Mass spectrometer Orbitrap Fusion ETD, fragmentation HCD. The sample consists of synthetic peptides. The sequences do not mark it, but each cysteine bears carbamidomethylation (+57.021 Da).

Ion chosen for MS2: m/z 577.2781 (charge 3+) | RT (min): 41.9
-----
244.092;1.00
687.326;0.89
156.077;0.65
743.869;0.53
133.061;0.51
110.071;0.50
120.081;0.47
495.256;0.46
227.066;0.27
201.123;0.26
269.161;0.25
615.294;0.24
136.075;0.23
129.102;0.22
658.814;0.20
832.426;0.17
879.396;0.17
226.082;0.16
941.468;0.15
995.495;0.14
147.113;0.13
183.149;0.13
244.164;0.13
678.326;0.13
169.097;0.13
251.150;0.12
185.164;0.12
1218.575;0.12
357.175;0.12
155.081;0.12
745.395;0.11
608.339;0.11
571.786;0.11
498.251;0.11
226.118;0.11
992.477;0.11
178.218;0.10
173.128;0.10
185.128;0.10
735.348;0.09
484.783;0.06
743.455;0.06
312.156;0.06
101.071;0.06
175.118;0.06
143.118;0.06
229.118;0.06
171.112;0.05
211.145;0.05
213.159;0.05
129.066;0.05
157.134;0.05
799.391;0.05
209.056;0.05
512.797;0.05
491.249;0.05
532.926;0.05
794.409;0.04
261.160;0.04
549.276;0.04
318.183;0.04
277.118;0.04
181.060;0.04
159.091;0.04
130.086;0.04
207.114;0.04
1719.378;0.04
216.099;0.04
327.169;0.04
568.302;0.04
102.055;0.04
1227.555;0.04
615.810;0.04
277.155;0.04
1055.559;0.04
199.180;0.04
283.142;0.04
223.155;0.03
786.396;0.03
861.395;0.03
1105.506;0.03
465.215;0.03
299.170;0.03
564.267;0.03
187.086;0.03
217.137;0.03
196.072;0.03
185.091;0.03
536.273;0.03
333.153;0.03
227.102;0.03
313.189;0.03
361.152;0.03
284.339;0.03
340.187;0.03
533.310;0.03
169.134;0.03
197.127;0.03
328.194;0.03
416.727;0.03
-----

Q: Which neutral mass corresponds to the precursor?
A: Take the m/z, subtract 1.00728, multiply what remains by 3, and you get 1728.812 Da.

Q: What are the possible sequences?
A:
1) DQLGSSFYSHLPELH (prob. 99%)

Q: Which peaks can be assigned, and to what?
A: immonium Q 101.071 | immonium E 102.055 | immonium H 110.071 | immonium F 120.081 | immonium Y 136.075 | int LG-CO 143.118 | y(1) 156.077 | int LG 171.112 | int LP-CO 183.149 | int LP 211.145 | a(2) 216.099 | b(2)-H2O 226.082 | b(2)-NH3 227.066 | int PE 227.102 | b(2) 244.092 | y(2)-H2O 251.150 | y(2) 269.161 | int QLG 299.170 | int LPE 340.187 | b(3) 357.175 | y(4) 495.256 | y(8)^2 498.251 | y(9)^2 571.786 | y(5) 608.339 | y(10)^2 615.294 | y(11)^2 658.814 | y(12)-H2O^2 678.326 | y(12)^2 687.326 | y(13)^2 743.869 | y(6) 745.395 | y(14)-NH3^2 799.391 | y(7) 832.426 | y(8) 995.495

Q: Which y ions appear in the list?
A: y1, y2, y4, y5, y6, y7, y8, y9, y10, y11, y12 and y13.

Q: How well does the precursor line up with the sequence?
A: Calculated m/z 577.2775 implies an error of +1.0 ppm.

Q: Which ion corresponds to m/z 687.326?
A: Ion y(12)^2 is the peak at m/z 687.326: the last 12 residues (GSSFYSHLPELH), charge 2+.

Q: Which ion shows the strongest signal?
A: The annotation at m/z 244.092 is b(2), which stands for the first 2 residues (DQ), charge 1+.